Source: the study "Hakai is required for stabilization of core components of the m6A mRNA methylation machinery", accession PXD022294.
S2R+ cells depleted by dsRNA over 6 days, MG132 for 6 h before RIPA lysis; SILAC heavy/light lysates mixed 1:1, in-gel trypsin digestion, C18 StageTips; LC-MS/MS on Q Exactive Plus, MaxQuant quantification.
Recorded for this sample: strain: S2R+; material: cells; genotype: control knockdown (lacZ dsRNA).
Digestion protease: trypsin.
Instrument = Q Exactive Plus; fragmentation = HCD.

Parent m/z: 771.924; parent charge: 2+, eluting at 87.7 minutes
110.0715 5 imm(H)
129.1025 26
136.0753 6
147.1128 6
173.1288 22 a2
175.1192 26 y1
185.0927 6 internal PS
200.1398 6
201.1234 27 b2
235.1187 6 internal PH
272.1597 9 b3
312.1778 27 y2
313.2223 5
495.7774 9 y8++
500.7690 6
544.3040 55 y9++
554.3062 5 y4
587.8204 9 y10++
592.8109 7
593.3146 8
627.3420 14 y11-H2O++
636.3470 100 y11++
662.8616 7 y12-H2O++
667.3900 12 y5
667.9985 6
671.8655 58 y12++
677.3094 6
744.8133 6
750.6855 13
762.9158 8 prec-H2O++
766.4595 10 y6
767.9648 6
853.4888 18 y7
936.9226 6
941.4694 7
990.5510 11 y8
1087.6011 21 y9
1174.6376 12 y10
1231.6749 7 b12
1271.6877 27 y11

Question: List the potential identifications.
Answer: SIAPSPHSVLLEHR
Match confidence: secure, 99%

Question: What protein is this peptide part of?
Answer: phosphoinositide 5-phosphatase (Synj, Q5U0V7), residues 13 to 26.

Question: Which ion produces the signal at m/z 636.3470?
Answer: Peak at m/z 636.3470, assigned y11++: the last 11 residues (PSPHSVLLEHR), charge 2+.

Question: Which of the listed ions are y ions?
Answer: y1, y2, y4, y5, y6, y7, y8, y9, y10, y11 and y12.

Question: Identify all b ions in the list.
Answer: b2, b3 and b12.